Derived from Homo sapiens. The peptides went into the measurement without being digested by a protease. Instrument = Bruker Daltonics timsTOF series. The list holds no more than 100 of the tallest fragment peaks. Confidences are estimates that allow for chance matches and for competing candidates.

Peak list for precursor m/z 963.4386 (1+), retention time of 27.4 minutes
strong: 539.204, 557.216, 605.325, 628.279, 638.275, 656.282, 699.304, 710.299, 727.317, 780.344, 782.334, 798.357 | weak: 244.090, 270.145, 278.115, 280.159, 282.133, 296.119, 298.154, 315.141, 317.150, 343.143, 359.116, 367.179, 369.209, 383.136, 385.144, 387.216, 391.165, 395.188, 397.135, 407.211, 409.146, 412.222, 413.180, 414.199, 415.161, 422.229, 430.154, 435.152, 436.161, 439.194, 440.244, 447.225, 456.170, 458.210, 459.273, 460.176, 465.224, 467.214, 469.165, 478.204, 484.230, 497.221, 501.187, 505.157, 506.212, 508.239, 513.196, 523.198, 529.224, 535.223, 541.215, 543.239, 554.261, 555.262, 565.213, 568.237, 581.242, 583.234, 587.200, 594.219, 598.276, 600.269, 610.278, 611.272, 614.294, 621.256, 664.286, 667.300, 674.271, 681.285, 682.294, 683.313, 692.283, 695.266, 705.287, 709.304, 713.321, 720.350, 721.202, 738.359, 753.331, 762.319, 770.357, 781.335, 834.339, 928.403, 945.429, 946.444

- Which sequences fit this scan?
  NEDPTVAAF
Match confidence: 0.99

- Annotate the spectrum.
  m/z 244.090: b(2)
m/z 359.116: b(3)
m/z 369.209: internal-PTVA
m/z 440.244: internal-PTVAA
m/z 456.170: b(4)
m/z 529.224: a(5)
m/z 539.204: b(5)-H2O
m/z 557.216: b(5)
m/z 605.325: y(6)
m/z 628.279: a(6)
m/z 638.275: b(6)-H2O
m/z 656.282: b(6)
m/z 709.304: b(7)-H2O
m/z 710.299: b(7)-NH3
m/z 720.350: y(7)
m/z 727.317: b(7)
m/z 770.357: a(8)
m/z 780.344: b(8)-H2O
m/z 781.335: b(8)-NH3
m/z 798.357: b(8)
m/z 945.429: precursor-H2O